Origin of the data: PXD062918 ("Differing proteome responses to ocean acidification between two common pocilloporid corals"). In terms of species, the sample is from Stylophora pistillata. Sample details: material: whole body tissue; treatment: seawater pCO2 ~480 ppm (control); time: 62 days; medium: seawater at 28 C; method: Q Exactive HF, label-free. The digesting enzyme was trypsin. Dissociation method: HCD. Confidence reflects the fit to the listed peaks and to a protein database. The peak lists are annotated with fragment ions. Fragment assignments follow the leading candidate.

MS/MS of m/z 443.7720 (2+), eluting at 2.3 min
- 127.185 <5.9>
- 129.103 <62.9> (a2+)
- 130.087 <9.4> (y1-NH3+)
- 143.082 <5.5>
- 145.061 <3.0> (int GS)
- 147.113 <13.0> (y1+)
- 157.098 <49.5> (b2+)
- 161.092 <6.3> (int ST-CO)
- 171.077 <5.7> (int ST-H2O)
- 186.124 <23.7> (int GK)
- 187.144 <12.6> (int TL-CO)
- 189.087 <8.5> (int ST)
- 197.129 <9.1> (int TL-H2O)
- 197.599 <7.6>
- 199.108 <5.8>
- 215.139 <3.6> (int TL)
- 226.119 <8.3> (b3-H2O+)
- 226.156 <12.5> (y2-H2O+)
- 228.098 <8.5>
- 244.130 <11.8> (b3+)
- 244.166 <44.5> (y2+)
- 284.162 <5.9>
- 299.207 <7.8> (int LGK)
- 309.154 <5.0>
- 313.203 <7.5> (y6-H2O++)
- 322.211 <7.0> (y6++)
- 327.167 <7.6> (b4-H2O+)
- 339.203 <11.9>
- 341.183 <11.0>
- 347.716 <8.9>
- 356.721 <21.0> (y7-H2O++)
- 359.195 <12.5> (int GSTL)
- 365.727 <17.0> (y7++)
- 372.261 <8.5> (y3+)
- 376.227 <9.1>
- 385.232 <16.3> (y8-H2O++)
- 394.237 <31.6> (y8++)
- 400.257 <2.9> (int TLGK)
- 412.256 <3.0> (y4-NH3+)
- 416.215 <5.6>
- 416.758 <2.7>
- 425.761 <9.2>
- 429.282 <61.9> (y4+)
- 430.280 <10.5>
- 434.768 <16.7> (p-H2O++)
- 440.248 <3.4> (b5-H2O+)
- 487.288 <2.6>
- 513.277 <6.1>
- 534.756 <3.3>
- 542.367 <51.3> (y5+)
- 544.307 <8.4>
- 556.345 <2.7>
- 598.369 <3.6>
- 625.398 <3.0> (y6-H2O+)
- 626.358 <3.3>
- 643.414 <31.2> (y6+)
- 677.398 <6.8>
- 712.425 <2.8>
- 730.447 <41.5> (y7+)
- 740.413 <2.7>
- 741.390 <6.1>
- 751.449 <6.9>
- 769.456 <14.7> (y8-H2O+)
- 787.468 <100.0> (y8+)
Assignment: VGSTLGKPK, 99%
Monoisotopic mass: 885.5284 Da
Source protein: MAM and LDL-receptor class A domain-containing protein 1 (MALRD1, A0A2B4S394)
Residues: 3180-3188